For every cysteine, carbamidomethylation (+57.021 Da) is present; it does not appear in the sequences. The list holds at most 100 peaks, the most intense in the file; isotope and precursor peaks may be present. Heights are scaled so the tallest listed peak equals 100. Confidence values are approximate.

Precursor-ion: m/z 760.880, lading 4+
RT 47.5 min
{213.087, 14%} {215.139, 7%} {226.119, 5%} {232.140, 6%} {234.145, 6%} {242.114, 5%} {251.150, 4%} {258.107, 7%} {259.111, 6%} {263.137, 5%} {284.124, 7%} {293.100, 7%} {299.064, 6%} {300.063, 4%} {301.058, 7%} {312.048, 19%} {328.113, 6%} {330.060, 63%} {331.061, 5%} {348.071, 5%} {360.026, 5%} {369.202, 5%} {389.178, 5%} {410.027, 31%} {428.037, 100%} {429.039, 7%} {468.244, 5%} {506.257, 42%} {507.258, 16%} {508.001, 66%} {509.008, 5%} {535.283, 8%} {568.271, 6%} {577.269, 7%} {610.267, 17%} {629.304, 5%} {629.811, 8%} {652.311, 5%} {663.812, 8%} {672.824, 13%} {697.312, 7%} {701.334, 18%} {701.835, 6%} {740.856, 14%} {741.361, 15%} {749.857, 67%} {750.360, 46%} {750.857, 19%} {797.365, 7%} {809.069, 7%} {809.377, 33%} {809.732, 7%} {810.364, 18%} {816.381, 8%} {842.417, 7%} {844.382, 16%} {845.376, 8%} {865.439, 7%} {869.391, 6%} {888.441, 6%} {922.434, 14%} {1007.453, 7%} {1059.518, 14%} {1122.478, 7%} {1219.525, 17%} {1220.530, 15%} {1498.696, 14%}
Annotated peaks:
232.140: y2 +GR
369.202: y3 +H
506.257: y4 +H
809.377: y7 +STD
922.434: y8 +I
1059.518: y9 +H
629.304: y11(2+) +PT
672.824: y12(2+) +S
701.334: y13(2+) +G
1498.696: y14 +P
749.857: y14(2+)
215.139: b2 +IT
663.812: y12-18(2+)
740.856: y14-18(2+)
741.361: y14-17(2+)
865.439: b9-18
242.114: int PGS
258.107: int AGE
568.271: int PDNGAL
577.269: int PGSPTH
507.258: y4 M+1
701.835: y13(2+) M+1
750.360: y14(2+) M+1
750.857: y14(2+) M+2
Suggested sequence: ITPDNGALTFAGEAALPGSPTHISTDHHGR
Estimated probability: 90%
Close rivals: none found
Modifications: none; Chemical formula: C131H202N40O44; Monoisotopic mass: 3039.4799 Da; Taxon: Klebsiella pneumoniae; Measured neutral mass: 3039.491 Da

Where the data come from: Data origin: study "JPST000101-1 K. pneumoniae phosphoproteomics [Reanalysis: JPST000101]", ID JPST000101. Organism: Klebsiella pneumoniae. The sample: extract: phosphopeptide enrichment. Digest: trypsin. Run on TripleTOF 5600.